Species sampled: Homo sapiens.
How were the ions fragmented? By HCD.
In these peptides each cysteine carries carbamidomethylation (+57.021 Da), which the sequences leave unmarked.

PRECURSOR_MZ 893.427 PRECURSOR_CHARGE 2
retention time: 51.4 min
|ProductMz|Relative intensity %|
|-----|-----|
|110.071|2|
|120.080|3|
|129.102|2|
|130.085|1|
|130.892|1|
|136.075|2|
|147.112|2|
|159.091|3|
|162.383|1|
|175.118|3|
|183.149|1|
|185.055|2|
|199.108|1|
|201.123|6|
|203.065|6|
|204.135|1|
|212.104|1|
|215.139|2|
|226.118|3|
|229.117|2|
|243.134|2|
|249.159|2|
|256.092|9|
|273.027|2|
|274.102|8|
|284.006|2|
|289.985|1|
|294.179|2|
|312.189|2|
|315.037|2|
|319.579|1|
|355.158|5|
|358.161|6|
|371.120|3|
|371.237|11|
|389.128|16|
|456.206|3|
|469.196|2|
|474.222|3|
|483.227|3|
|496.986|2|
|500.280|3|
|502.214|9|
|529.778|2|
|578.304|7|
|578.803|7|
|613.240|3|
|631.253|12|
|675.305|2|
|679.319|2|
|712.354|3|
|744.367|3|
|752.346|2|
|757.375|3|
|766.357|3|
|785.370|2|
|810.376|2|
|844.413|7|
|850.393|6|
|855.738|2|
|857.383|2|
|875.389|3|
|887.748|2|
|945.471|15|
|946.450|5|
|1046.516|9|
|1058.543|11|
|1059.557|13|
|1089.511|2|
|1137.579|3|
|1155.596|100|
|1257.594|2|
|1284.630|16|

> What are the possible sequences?
DSADLEPITSQEEPVR
Confidence: confident

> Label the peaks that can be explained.
175.118: y1; 185.055: b2-H2O; 201.123: int. DL-CO; 203.065: b2; 215.139: int. IT; 229.117: int. DL; 243.134: int. LE; 256.092: b3-H2O; 274.102: b3; 294.179: int. PIT-H2O; 312.189: int. PIT; 358.161: int. DLE; 371.120: b4-H2O; 371.237: y3; 389.128: b4; 500.280: y4; 502.214: b5; 529.778: y9++; 578.304: y10++; 578.803: y10++ isotope; 613.240: b6-H2O; 631.253: b6; 757.375: y6; 844.413: y7; 945.471: y8; 1058.543: y9; 1137.579: y10-H2O; 1155.596: y10; 1284.630: y11

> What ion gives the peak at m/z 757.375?
What appears at m/z 757.375 is y6, namely the last 6 residues (QEEPVR), charge 1+.